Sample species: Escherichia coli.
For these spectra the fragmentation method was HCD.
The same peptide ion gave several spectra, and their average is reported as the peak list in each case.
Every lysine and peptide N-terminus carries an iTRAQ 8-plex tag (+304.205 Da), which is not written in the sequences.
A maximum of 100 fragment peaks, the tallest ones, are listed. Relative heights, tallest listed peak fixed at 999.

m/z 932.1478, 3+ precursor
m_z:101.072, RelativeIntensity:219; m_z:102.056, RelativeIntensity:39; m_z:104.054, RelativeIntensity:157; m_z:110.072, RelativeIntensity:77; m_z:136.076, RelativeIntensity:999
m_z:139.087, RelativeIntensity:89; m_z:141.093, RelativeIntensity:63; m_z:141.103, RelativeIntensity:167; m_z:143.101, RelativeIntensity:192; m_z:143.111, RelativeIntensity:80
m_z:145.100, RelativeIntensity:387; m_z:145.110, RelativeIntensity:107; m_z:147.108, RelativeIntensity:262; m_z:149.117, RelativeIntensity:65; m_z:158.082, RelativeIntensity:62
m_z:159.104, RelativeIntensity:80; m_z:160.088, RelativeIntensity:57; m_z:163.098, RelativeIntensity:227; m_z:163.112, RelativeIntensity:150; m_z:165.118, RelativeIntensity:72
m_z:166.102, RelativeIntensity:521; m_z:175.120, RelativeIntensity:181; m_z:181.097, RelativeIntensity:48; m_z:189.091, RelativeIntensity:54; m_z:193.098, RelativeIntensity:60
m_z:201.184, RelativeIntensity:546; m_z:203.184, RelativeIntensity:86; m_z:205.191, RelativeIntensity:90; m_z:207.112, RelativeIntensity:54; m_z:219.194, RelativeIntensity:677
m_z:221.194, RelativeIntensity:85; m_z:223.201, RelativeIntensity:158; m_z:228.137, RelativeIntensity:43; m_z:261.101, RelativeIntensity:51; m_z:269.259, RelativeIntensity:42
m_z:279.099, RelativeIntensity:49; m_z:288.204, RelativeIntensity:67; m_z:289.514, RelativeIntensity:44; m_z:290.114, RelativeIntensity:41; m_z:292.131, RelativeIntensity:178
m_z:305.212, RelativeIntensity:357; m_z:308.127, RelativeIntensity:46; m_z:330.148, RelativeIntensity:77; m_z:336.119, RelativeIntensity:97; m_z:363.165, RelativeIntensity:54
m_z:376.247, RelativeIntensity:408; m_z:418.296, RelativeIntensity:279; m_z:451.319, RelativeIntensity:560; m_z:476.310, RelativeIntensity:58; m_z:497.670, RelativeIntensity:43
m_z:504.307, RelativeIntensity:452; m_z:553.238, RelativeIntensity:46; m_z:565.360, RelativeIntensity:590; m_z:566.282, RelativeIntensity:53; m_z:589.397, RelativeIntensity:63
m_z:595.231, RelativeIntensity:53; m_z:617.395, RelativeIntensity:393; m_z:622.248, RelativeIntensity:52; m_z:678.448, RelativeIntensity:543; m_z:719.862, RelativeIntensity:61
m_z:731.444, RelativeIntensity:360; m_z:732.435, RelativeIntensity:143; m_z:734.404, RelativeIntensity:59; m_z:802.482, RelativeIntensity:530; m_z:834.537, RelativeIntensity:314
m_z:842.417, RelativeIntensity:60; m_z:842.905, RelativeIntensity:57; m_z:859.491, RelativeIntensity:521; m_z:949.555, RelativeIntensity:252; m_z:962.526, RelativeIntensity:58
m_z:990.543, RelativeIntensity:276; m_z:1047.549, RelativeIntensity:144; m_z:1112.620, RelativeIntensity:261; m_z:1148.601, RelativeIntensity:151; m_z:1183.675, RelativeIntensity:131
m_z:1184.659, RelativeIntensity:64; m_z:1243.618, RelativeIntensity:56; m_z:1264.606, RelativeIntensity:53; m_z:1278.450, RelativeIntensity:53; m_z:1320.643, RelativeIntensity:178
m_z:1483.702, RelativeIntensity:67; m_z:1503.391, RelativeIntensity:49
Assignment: AQINAGMGTN[Deamidated]GYQAYDGVINK
P(correct): 0.99
Mods: deamidation on N10
Molecular formula: C107[13C]14H192N32[15N]2O39S
Monoisotopic mass: 2793.4217 Da
Explained intensity: 59%
Order not shown by the fragments: N10-G11, G17-V18
Peaks accounted for: 451.32 y1+; 565.36 y2+; 678.45 y3+; 834.54 y5+; 949.56 y6+; 1112.62 y7+; 1183.68 y8+; 376.25 b1+; 504.31 b2+; 617.40 b3+; 731.44 b4+; 802.48 b5+; 859.49 b6+; 990.54 b7+; 1047.55 b8+; 1148.60 b9+; 1320.64 b11+; 1483.70 b12+; 476.31 a2+; 589.40 a3+; 962.53 a7+; 228.14 int. IN; 279.10 int. YD; 290.11 int. MGT; 292.13 int. YQ; 336.12 int. N[Deamidated]GY; 363.17 int. YQA; 101.07 imm Q; 104.05 imm M; 136.08 imm Y; 305.21 intact tag; 732.44 b4+ isotope; 1184.66 y8+ isotope